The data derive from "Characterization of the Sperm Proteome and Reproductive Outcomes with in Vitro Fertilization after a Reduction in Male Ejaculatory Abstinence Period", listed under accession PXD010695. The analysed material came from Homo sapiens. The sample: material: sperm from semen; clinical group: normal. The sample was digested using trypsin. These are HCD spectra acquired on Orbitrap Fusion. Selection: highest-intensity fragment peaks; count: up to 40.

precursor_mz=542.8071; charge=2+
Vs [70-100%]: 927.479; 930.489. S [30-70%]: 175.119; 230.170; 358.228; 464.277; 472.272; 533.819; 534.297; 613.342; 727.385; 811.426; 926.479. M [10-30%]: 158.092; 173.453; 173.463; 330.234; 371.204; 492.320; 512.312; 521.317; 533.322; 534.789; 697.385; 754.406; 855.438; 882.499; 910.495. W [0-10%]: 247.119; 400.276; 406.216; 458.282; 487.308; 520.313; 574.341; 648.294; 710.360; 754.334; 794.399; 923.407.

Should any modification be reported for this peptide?
Yes. Modification list: a TMT 6/10/11-plex tag on the N-terminus.

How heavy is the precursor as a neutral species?
First m/z − 1.00728, then × 2: 1083.600 Da.

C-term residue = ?
Arginine (R)

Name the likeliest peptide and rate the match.
[+229.1629]-QNPQGGVR
Posterior probability: 99%

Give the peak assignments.
y1-NH3 158.09
y1 175.12
intact tag 230.17
a1 330.23
b1 358.23
y4-NH3 371.20
b2 472.27
prec-NH3^2 534.30
y6 613.34
b4 697.39
y7-NH3 710.36
y7 727.39
b5 754.41
b6-NH3 794.40
b6 811.43
a7 882.50
b7 910.50